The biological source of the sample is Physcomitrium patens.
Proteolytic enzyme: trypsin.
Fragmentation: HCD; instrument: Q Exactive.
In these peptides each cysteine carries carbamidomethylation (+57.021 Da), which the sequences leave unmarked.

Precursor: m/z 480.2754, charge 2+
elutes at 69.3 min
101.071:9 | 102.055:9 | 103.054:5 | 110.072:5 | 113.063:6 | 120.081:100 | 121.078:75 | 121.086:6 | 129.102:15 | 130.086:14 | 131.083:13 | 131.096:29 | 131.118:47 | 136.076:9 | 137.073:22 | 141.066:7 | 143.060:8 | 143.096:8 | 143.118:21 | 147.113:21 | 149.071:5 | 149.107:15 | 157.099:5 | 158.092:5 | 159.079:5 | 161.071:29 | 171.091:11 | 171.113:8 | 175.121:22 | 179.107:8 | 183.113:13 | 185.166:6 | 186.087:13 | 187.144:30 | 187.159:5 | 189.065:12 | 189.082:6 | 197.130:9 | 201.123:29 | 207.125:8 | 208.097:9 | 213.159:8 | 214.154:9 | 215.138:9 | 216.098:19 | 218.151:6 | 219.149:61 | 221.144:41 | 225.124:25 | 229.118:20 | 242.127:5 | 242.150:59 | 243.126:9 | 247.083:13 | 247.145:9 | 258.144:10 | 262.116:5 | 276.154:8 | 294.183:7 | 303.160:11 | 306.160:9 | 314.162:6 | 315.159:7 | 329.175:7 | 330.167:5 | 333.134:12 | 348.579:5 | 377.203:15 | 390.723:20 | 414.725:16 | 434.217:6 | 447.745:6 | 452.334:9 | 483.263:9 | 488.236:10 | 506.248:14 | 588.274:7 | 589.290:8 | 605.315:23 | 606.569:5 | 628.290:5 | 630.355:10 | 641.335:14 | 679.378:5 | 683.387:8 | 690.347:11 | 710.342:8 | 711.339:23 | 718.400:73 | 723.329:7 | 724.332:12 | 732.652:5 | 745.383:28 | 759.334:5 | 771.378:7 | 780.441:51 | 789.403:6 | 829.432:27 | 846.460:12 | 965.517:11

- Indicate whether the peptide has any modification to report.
  No, there is none to report.

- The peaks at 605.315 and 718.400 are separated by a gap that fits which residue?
  The gap is 113.085, which matches leucine or isoleucine (L/I), residue mass 113.084.

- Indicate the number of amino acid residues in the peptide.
  Length: 8 residues.

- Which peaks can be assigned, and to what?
  147.11 -> y1, 276.15 -> y2, 377.20 -> y3, 506.25 -> y4, 605.32 -> y5, 303.16 -> y5(2+), 718.40 -> y6, 846.46 -> y7, 242.15 -> b2, 129.10 -> y1-H2O, 130.09 -> y1-NH3, 258.14 -> y2-H2O, 488.24 -> y4-H2O, 829.43 -> y7-NH3, 414.73 -> y7-H2O(2+), 225.12 -> b2-NH3, 214.15 -> a2, 330.17 -> internal-VET, 101.07 -> imm Q, 102.06 -> imm E

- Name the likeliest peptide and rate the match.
  - LQIVETEK - 0.99

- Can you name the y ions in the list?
  y1, y2, y3, y4, y5, y6 and y7.

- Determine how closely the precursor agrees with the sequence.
  By calculation the m/z is 480.2740, which means an error of +2.8 ppm.

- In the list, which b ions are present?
  b2.

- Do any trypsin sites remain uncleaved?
  Count: 0.